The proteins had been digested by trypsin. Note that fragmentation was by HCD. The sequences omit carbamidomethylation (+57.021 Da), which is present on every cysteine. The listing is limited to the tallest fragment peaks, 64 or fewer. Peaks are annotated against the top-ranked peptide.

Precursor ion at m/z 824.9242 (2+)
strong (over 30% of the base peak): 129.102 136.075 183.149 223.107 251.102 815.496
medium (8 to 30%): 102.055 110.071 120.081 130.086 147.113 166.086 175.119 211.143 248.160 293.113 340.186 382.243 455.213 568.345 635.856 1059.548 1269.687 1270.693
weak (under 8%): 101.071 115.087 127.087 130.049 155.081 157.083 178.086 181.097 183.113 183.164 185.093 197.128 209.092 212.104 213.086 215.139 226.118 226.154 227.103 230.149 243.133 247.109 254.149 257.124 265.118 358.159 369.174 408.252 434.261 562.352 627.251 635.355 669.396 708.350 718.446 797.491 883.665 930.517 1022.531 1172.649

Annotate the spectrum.
| m/z | ion |
|---|---|
| 147.113 | y_1+ +K |
| 248.160 | y_2+ +T |
| 434.261 | y_4+ +SV |
| 562.352 | y_5+ +K |
| 718.446 | y_7+ +GV |
| 815.496 | y_8+ +P |
| 408.252 | y_8++ |
| 930.517 | y_9+ +D |
| 1059.548 | y_10+ +E |
| 1172.649 | y_11+ +L |
| 1269.687 | y_12+ +P |
| 635.355 | y_12++ |
| 251.102 | b_2+ +SY |
| 129.102 | y_1-H2O+ |
| 130.086 | y_1-NH3+ |
| 230.149 | y_2-H2O+ |
| 797.491 | y_8-H2O+ |
| 223.107 | a_2+ |
| 127.087 | internal-PG-CO |
| 155.081 | internal-PG |
| 183.149 | internal-PL-CO |
| 185.093 | internal-DP-CO |
| 209.092 | internal-EP-H2O |
| 211.143 | internal-PL |
| 213.086 | internal-DP |
| 215.139 | internal-LE-CO |
| 227.103 | internal-EP |
| 243.133 | internal-LE |
| 254.149 | internal-PGV |
| 265.118 | internal-YE-CO |
| 293.113 | internal-YE |
| 340.186 | internal-EPL |
| 358.159 | internal-LED |
| 369.174 | internal-DPGV |
| 382.243 | internal-PGVK |
| 455.213 | internal-PLED |
| 568.345 | internal-PGVKSV |
| 102.055 | imm E |
| 136.075 | imm Y |
| 635.856 | y_12++ isotope |
| 1270.693 | y_12+ isotope |

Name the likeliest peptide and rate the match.
SYEPLEDPGVKSVTK
Match confidence: secure

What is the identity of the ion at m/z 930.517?
It is y_9+ at m/z 930.517: the last 9 residues (DPGVKSVTK), charge 1+.

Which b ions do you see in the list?
b2.

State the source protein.
Transaldolase (TALDO1, P37837), residues 205 to 219.

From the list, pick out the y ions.
y1, y2, y4, y5, y7, y8, y9, y10, y11 and y12.